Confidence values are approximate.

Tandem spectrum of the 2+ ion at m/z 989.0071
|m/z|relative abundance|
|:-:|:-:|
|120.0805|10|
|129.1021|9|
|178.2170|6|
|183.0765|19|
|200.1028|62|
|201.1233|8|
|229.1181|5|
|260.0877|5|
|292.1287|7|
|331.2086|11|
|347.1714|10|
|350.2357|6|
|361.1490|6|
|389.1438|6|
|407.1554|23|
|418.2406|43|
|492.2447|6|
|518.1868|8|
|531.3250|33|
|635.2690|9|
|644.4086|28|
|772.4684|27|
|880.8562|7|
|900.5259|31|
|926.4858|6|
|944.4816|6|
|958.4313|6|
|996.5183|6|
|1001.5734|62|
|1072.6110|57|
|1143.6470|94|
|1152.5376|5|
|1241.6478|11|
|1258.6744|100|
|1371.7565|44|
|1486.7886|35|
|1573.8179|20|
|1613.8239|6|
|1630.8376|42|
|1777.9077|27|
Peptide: AQFGSDLDAATQQLLSRGV, probability 0.99
Formula: C84H137N25O30
Monoisotopic mass: 1975.9963 Da
Precursor mass error: +1.7 ppm
Intensity explained: 91%
Cleavages seen: 15 of 18
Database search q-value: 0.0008
Source protein: ATP synthase F(1) complex subunit alpha, mitochondrial (ATP5F1A, P25705)
Protein positions: 447-465
Species: Homo sapiens
Fragment assignments:
120.0805: Imm-F
183.0765: b2-NH3
200.1028: b2
201.1233: internal LS
229.1181: internal DL
260.0877: internal GSD
292.1287: internal FGS
331.2086: y3
347.1714: b3
407.1554: internal FGSD
418.2406: y4
531.3250: y5
644.4086: y6
772.4684: y7
900.5259: y8
944.4816: y18-H2O 2+
958.4313: b10-H2O
1001.5734: y9
1072.6110: y10
1143.6470: y11
1241.6478: y12-NH3
1258.6744: y12
1371.7565: y13
1486.7886: y14
1573.8179: y15
1613.8239: y16-NH3
1630.8376: y16
1777.9077: y17

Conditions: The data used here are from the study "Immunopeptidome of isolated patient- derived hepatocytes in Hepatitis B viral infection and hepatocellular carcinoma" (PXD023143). The sample was sourced from Homo sapiens. Recorded for this sample: extract: HLA-I bound peptides (immunoprecipitation). No protease was used to prepare these peptides. The spectra come from Orbitrap Fusion Lumos, and fragmentation was by HCD.